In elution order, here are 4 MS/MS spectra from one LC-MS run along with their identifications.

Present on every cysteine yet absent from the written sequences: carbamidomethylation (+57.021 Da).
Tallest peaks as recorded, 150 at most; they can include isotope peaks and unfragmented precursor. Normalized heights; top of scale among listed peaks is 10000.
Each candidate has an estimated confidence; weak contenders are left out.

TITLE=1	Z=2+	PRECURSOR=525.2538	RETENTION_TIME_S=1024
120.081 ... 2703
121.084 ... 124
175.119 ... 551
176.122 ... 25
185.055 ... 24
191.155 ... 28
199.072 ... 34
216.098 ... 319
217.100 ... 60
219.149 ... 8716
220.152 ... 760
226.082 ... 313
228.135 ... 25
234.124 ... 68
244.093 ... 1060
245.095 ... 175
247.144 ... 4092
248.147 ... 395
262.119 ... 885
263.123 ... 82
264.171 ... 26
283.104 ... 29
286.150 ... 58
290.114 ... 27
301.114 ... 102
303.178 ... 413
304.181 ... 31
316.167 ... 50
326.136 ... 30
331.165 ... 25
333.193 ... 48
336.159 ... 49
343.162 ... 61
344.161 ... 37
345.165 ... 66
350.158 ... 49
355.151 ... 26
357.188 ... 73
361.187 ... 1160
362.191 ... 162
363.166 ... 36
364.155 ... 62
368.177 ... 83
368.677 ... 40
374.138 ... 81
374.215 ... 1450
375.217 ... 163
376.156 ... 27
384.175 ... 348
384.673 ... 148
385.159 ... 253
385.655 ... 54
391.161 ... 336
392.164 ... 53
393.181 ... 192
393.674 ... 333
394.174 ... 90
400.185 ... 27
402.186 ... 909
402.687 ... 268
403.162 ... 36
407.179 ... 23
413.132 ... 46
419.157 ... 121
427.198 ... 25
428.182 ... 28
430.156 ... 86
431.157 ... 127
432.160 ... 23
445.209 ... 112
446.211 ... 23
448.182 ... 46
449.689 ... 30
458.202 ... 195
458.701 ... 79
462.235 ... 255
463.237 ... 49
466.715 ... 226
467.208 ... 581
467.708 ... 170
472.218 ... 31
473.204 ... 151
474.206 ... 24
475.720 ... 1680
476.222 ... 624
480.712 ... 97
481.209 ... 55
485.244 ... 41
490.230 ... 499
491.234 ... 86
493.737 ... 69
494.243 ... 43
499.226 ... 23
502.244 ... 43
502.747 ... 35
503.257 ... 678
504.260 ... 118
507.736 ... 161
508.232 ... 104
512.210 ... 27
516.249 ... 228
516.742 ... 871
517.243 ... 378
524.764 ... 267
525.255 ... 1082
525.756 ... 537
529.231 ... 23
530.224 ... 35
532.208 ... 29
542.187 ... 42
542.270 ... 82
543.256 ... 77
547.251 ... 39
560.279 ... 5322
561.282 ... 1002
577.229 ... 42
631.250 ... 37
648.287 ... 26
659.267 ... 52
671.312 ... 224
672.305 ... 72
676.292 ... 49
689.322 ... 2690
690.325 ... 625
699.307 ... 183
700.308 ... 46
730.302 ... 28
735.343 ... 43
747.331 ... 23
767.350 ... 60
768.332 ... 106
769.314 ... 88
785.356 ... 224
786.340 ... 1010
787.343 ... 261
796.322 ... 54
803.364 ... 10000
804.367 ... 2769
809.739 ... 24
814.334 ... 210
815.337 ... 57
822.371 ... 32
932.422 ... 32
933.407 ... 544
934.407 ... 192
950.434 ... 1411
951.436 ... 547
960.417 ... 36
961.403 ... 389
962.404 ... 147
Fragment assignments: y1 at 175.119; y2 at 303.178; y3 at 374.215; y4 at 503.257; y5 at 560.279; y6 at 689.322; y6++ at 345.165; y7 at 803.364; y7++ at 402.186; y8 at 950.434; y8++ at 475.720; b2 at 247.144; b3 at 361.187; b4 at 490.230; b5 at 547.251; b6 at 676.292; b7 at 747.331; y2-NH3 at 286.150; y3-NH3 at 357.188; y4-H2O at 485.244; y5-H2O at 542.270; y5-NH3 at 543.256; y6-H2O at 671.312; y6-H2O++ at 336.159; y7-H2O at 785.356; y7-NH3 at 786.340; y7-H2O++ at 393.181; y7-NH3++ at 393.674; y8-H2O at 932.422; y8-NH3 at 933.407; y8-H2O++ at 466.715; y8-NH3++ at 467.208; b3-NH3 at 344.161; b4-H2O at 472.218; b4-NH3 at 473.204; b5-NH3 at 530.224; b6-NH3 at 659.267; b7-NH3 at 730.302; a2 at 219.149; a3 at 333.193; a4 at 462.235; precursor-H2O++ at 516.249; precursor-NH3++ at 516.742; precursor++ at 525.255; NE-CO internal at 216.098; NE-H2O internal at 226.082; FN-CO internal at 234.124; NE internal at 244.093; FN internal at 262.119; NEG-H2O internal at 283.104; NEG internal at 301.114; FNE internal at 391.161; NEGE internal at 430.156; FNEG internal at 448.182; F immonium at 120.081; F immonium isotope at 121.084; y1 isotope at 176.122; NE-CO internal isotope at 217.100; a2 isotope at 220.152; NE internal isotope at 245.095; b2 isotope at 248.147; FN internal isotope at 263.123; y2 isotope at 304.181; b3 isotope at 362.191; y3 isotope at 375.217; FNE internal isotope at 392.164; y7-NH3++ isotope at 394.174; y7++ isotope at 402.687; a4 isotope at 463.237; y8-NH3++ isotope at 467.708; b4-NH3 isotope at 474.206; y8++ isotope at 476.222; b4 isotope at 491.234; y4 isotope at 504.260; precursor-NH3++ isotope at 517.243; precursor++ isotope at 525.756; y5 isotope at 561.282; y6 isotope at 690.325; y7-NH3 isotope at 787.343; y7 isotope at 804.367; y8-NH3 isotope at 934.407; y8 isotope at 951.436
Peptide candidates:
1) VFNEGEAQR (confidence 0.99)
Modified residues: none | Molecular formula: C44H68N14O16 | Measured neutral mass: 1048.493 Da

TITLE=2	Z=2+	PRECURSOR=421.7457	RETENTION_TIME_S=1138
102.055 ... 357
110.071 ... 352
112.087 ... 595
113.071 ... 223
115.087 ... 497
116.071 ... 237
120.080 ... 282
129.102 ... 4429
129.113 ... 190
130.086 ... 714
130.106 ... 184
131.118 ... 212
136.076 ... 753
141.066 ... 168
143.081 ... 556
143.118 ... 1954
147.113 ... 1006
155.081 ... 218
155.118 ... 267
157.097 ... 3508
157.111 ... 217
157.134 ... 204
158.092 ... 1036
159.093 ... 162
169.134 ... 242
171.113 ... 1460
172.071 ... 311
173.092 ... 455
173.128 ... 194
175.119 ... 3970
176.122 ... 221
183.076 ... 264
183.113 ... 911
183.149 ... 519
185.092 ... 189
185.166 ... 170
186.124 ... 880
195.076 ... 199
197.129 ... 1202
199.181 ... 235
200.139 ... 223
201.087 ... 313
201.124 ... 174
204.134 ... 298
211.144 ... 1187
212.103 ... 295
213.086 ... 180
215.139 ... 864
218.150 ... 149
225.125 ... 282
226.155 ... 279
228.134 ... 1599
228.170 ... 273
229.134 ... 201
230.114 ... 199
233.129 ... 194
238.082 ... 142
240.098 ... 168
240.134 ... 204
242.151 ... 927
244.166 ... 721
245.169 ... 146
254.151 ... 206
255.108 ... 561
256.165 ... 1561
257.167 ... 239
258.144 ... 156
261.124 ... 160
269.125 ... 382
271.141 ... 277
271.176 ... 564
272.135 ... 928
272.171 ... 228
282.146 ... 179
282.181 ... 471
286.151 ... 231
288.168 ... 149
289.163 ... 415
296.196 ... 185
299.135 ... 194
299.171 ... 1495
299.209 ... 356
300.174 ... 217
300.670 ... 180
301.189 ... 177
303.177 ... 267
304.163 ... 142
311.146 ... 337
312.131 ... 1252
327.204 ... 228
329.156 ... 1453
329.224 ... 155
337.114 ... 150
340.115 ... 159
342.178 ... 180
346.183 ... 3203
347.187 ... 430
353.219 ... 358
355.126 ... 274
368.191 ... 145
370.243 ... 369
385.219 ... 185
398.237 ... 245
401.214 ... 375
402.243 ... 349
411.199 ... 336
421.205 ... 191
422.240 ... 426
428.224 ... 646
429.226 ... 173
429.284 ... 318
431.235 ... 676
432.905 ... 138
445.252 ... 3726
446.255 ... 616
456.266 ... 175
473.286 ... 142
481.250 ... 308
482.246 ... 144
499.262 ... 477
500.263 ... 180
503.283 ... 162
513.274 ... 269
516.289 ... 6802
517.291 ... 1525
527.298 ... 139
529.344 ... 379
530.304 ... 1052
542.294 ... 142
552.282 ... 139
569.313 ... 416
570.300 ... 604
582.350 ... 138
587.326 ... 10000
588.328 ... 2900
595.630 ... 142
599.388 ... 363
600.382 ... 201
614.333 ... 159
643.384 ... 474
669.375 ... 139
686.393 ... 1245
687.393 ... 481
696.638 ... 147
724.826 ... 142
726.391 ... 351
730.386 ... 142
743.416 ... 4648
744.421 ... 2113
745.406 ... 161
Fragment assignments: y1 at 175.119; y2 at 289.163; y3 at 346.183; y4 at 445.252; y5 at 516.289; y6 at 587.326; y7 at 686.393; y8 at 743.416; b2 at 157.097; b3 at 256.165; b4 at 327.204; b5 at 398.237; y1-NH3 at 158.092; y2-NH3 at 272.135; y3-NH3 at 329.156; y4-NH3 at 428.224; y5-NH3 at 499.262; y6-NH3 at 570.300; y8-NH3 at 726.391; a2 at 129.102; a3 at 228.170; a4 at 299.209; a5 at 370.243; AA-CO internal at 115.087; AA internal at 143.081; VA-CO internal at 143.118; VA internal at 171.113; GN internal at 172.071; GVA internal at 228.134; VAA internal at 242.151; VGN internal at 271.141; GVAA internal at 299.171; AVGN internal at 342.178; R-NH3 immonium at 112.087; R immonium at 129.113; a2 isotope at 130.106; y1-NH3 isotope at 159.093; y1 isotope at 176.122; b3 isotope at 257.167; GVAA internal isotope at 300.174; y3 isotope at 347.187; y4-NH3 isotope at 429.226; y4 isotope at 446.255; y5-NH3 isotope at 500.263; y5 isotope at 517.291; y6 isotope at 588.328; y7 isotope at 687.393; y8 isotope at 744.421
Peptide candidates:
1) VGVAAVGNR (confidence 0.99)
Modified residues: none | Molecular formula: C35H63N13O11 | Measured neutral mass: 841.477 Da

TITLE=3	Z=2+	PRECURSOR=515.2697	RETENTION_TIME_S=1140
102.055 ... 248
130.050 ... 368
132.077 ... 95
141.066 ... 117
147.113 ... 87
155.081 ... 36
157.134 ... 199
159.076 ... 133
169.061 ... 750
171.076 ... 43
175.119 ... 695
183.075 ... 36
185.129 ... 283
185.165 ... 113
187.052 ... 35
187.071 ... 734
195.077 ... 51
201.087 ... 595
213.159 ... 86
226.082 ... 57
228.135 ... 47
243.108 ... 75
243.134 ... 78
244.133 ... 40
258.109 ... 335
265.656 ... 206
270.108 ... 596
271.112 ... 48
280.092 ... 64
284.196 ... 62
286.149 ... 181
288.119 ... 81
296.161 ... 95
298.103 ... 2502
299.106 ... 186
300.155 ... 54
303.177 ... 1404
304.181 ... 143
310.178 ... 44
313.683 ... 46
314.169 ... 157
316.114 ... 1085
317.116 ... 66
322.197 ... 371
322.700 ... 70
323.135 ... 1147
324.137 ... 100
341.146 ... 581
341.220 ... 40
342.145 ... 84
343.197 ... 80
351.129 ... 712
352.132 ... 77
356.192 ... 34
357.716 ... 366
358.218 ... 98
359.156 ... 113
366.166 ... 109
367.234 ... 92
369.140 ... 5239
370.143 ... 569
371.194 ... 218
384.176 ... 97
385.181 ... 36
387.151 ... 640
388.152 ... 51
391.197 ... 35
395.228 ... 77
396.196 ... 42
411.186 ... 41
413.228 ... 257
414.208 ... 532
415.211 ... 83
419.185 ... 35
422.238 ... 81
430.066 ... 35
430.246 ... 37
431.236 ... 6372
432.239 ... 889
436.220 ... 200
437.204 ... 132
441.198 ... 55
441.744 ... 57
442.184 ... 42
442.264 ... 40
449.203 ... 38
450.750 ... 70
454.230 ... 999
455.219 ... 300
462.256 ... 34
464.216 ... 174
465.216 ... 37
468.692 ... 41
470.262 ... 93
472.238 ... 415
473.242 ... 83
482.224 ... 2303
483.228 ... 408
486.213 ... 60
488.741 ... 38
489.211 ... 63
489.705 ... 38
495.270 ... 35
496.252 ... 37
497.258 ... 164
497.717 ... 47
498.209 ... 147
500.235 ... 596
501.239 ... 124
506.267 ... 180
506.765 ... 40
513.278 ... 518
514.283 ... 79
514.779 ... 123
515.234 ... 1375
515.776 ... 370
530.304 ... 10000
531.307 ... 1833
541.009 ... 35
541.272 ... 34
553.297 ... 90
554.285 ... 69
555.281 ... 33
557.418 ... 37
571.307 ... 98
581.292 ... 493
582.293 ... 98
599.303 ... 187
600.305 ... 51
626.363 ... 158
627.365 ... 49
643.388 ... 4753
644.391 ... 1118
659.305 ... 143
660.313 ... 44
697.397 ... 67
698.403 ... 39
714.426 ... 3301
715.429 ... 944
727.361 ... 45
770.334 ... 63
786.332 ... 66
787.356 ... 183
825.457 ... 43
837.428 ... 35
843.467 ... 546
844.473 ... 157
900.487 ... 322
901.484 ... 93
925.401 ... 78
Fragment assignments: y1 at 175.119; y2 at 303.177; y3 at 431.236; y4 at 530.304; y4++ at 265.656; y5 at 643.388; y5++ at 322.197; y6 at 714.426; y6++ at 357.716; y7 at 843.467; y7++ at 422.238; y8 at 900.487; y8++ at 450.750; b2 at 187.071; b3 at 316.114; b4 at 387.151; b5 at 500.235; b6 at 599.303; b7 at 727.361; y2-NH3 at 286.149; y3-NH3 at 414.208; y4-NH3 at 513.278; y5-NH3 at 626.363; y5-NH3++ at 313.683; y6-NH3 at 697.397; y7-H2O at 825.457; y7-H2O++ at 413.228; y8-H2O++ at 441.744; b2-H2O at 169.061; b3-H2O at 298.103; b4-H2O at 369.140; b5-H2O at 482.224; b6-H2O at 581.292; a1 at 102.055; a2 at 159.076; a3 at 288.119; a4 at 359.156; a5 at 472.238; a6 at 571.307; precursor-H2O++ at 506.267; AL-CO internal at 157.134; EA-H2O internal at 183.075; AL internal at 185.129; LV-CO internal at 185.165; EA internal at 201.087; LV internal at 213.159; VQ internal at 228.135; GEA internal at 258.109; ALV internal at 284.196; EAL-H2O internal at 296.161; EAL internal at 314.169; LVQ internal at 341.220; VQQ internal at 356.192; GEAL internal at 371.194; b3-H2O isotope at 299.106; y2 isotope at 304.181; b3 isotope at 317.116; y5++ isotope at 322.700; y6++ isotope at 358.218; b4-H2O isotope at 370.143; b4 isotope at 388.152; y3-NH3 isotope at 415.211; y3 isotope at 432.239; a5 isotope at 473.242; b5-H2O isotope at 483.228; b5 isotope at 501.239; precursor-H2O++ isotope at 506.765; y4-NH3 isotope at 514.283; y4 isotope at 531.307; b6-H2O isotope at 582.293; b6 isotope at 600.305; y5-NH3 isotope at 627.365; y5 isotope at 644.391; y6-NH3 isotope at 698.403; y6 isotope at 715.429; y7 isotope at 844.473; y8 isotope at 901.484
Peptide candidates:
1) EGEALVQQR (confidence 0.99)
Modified residues: none | Molecular formula: C42H72N14O16 | Measured neutral mass: 1028.525 Da

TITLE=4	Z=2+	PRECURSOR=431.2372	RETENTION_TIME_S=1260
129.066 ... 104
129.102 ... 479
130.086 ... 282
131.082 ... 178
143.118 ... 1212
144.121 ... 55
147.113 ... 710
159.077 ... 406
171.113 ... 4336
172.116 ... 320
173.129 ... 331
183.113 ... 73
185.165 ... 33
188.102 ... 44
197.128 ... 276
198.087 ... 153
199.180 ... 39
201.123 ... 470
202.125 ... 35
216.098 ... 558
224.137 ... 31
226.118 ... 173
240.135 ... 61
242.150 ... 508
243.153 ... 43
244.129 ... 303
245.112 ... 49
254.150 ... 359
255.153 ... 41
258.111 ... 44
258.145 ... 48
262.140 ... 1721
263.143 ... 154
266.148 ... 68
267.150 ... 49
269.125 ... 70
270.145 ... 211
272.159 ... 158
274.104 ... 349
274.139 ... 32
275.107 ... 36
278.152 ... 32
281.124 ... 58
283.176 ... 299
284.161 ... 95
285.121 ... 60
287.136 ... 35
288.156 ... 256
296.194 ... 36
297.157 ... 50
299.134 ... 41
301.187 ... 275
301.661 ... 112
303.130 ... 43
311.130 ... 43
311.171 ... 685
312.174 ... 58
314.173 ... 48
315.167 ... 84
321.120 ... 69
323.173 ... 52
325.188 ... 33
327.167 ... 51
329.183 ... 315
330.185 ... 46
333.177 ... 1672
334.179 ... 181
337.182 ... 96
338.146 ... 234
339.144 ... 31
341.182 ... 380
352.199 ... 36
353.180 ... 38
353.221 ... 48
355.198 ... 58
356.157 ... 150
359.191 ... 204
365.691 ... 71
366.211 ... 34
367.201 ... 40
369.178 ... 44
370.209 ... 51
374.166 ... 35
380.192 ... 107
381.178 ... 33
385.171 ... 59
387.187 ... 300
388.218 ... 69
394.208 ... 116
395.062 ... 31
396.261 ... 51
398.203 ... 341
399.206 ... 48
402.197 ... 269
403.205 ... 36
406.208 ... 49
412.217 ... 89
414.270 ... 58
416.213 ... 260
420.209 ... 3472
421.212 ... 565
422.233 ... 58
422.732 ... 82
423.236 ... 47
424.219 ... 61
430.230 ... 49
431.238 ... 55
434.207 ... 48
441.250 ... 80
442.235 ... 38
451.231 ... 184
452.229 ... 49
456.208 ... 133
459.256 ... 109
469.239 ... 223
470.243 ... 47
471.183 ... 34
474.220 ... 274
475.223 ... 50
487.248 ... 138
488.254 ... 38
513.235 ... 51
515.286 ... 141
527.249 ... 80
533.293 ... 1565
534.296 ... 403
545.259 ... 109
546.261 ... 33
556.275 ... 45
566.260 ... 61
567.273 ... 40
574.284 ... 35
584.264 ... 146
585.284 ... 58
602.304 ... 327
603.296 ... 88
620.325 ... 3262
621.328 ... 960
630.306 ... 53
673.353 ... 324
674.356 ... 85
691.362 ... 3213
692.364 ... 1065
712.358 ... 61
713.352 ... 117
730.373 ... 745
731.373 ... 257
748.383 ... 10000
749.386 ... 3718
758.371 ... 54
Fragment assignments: y1 at 147.113; y2 at 262.140; y3 at 333.177; y4 at 420.209; y5 at 533.293; y6 at 620.325; y7 at 691.362; y8 at 748.383; b2 at 171.113; b3 at 242.150; b4 at 329.183; y1-H2O at 129.102; y1-NH3 at 130.086; y2-H2O at 244.129; y2-NH3 at 245.112; y3-H2O at 315.167; y4-H2O at 402.197; y5-H2O at 515.286; y5-H2O++ at 258.145; y6-NH3 at 603.296; y6-H2O++ at 301.661; y7-H2O at 673.353; y7-H2O++ at 337.182; y8-H2O at 730.373; y8-H2O++ at 365.691; b3-H2O at 224.137; b4-H2O at 311.171; a2 at 143.118; a4 at 301.187; precursor-H2O++ at 422.233; precursor++ at 431.238; GA internal at 129.066; AS-CO internal at 131.082; AS internal at 159.077; SL-CO internal at 173.129; SL-H2O internal at 183.113; GAS-H2O internal at 198.087; SL internal at 201.123; GAS internal at 216.098; ASL-H2O internal at 254.150; SLS-H2O internal at 270.145; ASL internal at 272.159; SAD internal at 274.104; SLS internal at 288.156; ASLS internal at 359.191; LSAD internal at 387.187; a2 isotope at 144.121; b2 isotope at 172.116; SL internal isotope at 202.125; b3 isotope at 243.153; ASL-H2O internal isotope at 255.153; y2 isotope at 263.143; SAD internal isotope at 275.107; b4-H2O isotope at 312.174; b4 isotope at 330.185; y3 isotope at 334.179; y4 isotope at 421.212; y5 isotope at 534.296; y6 isotope at 621.328; y7-H2O isotope at 674.356; y7 isotope at 692.364; y8-H2O isotope at 731.373; y8 isotope at 749.386
Peptide candidates:
1) LGASLSADK (confidence 0.99)
Modified residues: none | Molecular formula: C36H64N10O14 | Measured neutral mass: 860.460 Da

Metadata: Conditions of this sample: run type: standard. Method used for fragmentation: HCD. No biological sample was used; the peptides were synthesised.